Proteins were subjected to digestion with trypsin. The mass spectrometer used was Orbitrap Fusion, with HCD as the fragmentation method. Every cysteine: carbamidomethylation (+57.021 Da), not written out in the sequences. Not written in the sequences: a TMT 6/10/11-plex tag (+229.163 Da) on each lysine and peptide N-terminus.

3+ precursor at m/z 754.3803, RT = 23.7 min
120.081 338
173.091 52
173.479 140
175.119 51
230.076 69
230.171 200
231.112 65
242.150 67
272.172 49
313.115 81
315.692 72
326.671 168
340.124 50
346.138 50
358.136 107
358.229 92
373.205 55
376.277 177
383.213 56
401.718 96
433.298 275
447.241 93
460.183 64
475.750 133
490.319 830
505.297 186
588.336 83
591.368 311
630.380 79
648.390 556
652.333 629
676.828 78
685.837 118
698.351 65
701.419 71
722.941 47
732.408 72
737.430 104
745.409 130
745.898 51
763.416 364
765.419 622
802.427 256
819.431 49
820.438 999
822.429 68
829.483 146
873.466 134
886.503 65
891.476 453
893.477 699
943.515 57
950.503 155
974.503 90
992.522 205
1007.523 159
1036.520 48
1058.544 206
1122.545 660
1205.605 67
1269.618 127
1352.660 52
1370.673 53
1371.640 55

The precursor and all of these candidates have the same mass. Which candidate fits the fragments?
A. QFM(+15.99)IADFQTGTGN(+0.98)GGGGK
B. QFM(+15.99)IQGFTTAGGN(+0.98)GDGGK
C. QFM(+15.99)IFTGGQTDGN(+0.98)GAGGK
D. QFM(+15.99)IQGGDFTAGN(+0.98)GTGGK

D fits best. Looking at matched b and y ions, we get 7 for A, 10 for B, 7 for C and 19 for D.

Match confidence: 99%
Peak identities:
376.277 → y(1) +K
433.298 → y(2) +G
490.319 → y(3) +G
591.368 → y(4) +T
648.390 → y(5) +G
763.416 → y(6) +N(+0.98)
820.438 → y(7) +G
891.476 → y(8) +A
992.522 → y(9) +T
358.229 → b(1) +Q
505.297 → b(2) +F
652.333 → b(3) +M(+15.99)
765.419 → b(4) +I
893.477 → b(5) +Q
950.503 → b(6) +G
1007.523 → b(7) +G
1122.545 → b(8) +D
1269.618 → b(9) +F
1370.673 → b(10) +T
630.380 → y(5)-H2O
315.692 → y(5)-H2O 2+
745.409 → y(6)-H2O
373.205 → y(6)-H2O 2+
802.427 → y(7)-H2O
401.718 → y(7)-H2O 2+
873.466 → y(8)-H2O
588.336 → b(3)-CH4SO
701.419 → b(4)-CH4SO
829.483 → b(5)-CH4SO
886.503 → b(6)-CH4SO
1058.544 → b(8)-CH4SO
1352.660 → b(10)-H2O
173.091 → internal TA
230.076 → internal GGD
242.150 → internal IQ
358.136 → internal QGGD
120.081 → imm. F
230.171 → cleaved tag